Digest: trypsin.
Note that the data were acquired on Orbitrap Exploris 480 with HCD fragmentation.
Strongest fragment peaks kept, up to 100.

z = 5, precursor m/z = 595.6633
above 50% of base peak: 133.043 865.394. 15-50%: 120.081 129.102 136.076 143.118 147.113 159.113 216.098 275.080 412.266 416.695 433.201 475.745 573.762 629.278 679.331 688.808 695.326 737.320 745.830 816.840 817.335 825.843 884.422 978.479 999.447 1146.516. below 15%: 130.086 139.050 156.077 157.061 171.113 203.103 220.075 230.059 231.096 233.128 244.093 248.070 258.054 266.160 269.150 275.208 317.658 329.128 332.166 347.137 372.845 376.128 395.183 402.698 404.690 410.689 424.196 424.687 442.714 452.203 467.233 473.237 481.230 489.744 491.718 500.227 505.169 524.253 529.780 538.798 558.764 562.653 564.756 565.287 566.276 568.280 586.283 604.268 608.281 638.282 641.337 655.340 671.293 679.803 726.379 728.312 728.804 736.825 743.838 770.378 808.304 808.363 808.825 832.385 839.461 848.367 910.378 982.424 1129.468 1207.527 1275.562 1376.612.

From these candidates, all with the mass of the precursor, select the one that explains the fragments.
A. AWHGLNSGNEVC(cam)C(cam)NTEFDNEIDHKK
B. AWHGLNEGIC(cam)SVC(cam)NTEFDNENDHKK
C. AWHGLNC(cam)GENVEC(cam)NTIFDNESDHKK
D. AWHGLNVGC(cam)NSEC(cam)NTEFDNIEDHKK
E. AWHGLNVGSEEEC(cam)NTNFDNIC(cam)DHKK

Answer: B
Matching the b and y ions to the spectrum gives 7 for A, 26 for B, 7 for C, 7 for D and 7 for E.

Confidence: 99%
Assignments:
mz,ion
147.113,y1
275.208,y2
412.266,y3
641.337,y5
770.378,y6
884.422,y7
442.714,y7 2+
999.447,y8
500.227,y8 2+
1146.516,y9
573.762,y9 2+
1275.562,y10
638.282,y10 2+
1376.612,y11
688.808,y11 2+
745.830,y12 2+
825.843,y13 2+
395.183,b3
452.203,b4
565.287,b5
679.331,b6
404.690,b7 2+
865.394,b8
433.201,b8 2+
978.479,b9
489.744,b9 2+
129.102,y1-H2O
130.086,y1-NH3
982.424,y8-NH3
491.718,y8-NH3 2+
564.756,y9-H2O 2+
629.278,y10-H2O 2+
679.803,y11-H2O 2+
736.825,y12-H2O 2+
737.320,y12-NH3 2+
816.840,y13-H2O 2+
817.335,y13-NH3 2+
910.378,y15-NH3 2+
848.367,b8-NH3
424.196,b8-H2O 2+
424.687,b8-NH3 2+
481.230,b9-NH3 2+
1207.527,b11-H2O
604.268,b11-H2O 2+
143.118,internal GL-CO
171.113,internal GL
203.103,internal TE-CO
216.098,internal NT
220.075,internal C(cam)S-CO
230.059,internal C(cam)S-H2O
231.096,internal TE
244.093,internal NE
248.070,internal C(cam)S
266.160,internal HK
275.080,internal C(cam)N
329.128,internal C(cam)SV-H2O
347.137,internal C(cam)SV
376.128,internal C(cam)NT
505.169,internal C(cam)NTE
120.081,F immonium
133.043,C(cam) immonium